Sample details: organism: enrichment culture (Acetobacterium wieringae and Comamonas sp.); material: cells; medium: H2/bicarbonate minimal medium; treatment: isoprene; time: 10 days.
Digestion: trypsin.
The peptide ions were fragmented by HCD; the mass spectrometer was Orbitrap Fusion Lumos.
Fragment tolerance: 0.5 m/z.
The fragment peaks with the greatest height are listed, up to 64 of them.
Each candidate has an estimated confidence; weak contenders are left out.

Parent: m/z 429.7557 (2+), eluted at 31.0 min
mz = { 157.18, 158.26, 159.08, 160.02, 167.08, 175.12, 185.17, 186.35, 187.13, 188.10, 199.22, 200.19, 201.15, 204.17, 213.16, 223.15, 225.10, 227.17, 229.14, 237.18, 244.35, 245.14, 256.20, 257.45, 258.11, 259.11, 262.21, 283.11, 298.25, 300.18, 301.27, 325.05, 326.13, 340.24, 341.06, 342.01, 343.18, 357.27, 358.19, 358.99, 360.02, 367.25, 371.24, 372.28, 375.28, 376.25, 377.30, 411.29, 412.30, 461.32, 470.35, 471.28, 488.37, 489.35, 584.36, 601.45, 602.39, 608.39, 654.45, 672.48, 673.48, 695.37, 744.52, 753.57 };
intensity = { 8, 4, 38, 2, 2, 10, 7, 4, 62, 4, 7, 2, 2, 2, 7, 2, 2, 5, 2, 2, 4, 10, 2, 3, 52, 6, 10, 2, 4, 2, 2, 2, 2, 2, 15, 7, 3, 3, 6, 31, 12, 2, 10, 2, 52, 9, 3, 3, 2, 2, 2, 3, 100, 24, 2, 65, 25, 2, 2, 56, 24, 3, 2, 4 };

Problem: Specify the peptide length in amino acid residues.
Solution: It has 8 residues.

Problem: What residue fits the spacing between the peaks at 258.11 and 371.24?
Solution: Observed 113.13, residue mass 113.08, matched to leucine or isoleucine (L/I).

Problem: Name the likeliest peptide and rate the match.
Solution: DAALIISR
ID confidence: 0.99

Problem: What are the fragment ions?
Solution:
- 175.12: y1
- 262.21: y2
- 375.28: y3
- 488.37: y4
- 601.45: y5
- 301.27: y5 2+
- 672.48: y6
- 187.13: b2
- 258.11: b3
- 371.24: b4
- 157.18: y1-H2O
- 245.14: y2-NH3
- 357.27: y3-H2O
- 470.35: y4-H2O
- 654.45: y6-H2O
- 159.08: a2
- 376.25: y3 M+1
- 489.35: y4 M+1
- 602.39: y5 M+1
- 673.48: y6 M+1

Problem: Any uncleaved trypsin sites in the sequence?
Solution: None present.

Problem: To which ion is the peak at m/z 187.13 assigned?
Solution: m/z 187.13 is identified as b2, representing the first 2 residues (DA), charge 1+.